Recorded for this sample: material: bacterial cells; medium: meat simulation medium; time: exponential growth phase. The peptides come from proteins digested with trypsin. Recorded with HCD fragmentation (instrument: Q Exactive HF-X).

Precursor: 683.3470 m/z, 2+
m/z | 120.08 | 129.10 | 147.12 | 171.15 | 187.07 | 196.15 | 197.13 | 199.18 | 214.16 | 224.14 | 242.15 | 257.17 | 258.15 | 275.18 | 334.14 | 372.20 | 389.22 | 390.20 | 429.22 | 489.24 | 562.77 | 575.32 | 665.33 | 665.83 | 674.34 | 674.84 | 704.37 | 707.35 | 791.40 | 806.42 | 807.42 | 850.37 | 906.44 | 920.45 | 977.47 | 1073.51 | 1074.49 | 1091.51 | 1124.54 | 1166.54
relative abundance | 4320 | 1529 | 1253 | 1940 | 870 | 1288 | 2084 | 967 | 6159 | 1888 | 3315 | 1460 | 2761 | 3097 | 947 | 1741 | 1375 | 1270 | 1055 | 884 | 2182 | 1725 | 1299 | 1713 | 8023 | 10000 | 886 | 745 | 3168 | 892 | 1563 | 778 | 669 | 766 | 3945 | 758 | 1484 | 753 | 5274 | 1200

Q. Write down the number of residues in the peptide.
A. 12 residues.

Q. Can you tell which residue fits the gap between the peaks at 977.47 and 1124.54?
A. The residue mass of phenylalanine (F) is 147.07, which matches the gap of 147.07.

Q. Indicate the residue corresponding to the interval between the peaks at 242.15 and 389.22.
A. The residue mass of phenylalanine (F) is 147.07, which matches the gap of 147.07.

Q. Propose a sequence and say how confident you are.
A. QLFGESEGKDQK
Confidence: very high

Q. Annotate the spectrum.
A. 674.84 precursor-NH3++, 674.34 precursor-H2O++, 214.16 a_2, 1124.54 y_10, 120.08 imm F, 977.47 y_9, 242.15 b_2, 791.40 y_7, 275.18 y_2, 258.15 y_2-NH3, 562.77 y_10++, 224.14 b_2-H2O, 372.20 b_3-NH3, 575.32 y_5, 129.10 y_1-H2O, 1074.49 b_10-NH3, 257.17 y_2-H2O, 389.22 b_3, 390.20 y_3, 147.12 y_1, 429.22 b_4-NH3, 334.14 int. FGE, 704.37 y_6, 489.24 y_9++, 187.07 int. GE, 920.45 y_8, 1073.51 b_10-H2O, 1091.51 b_10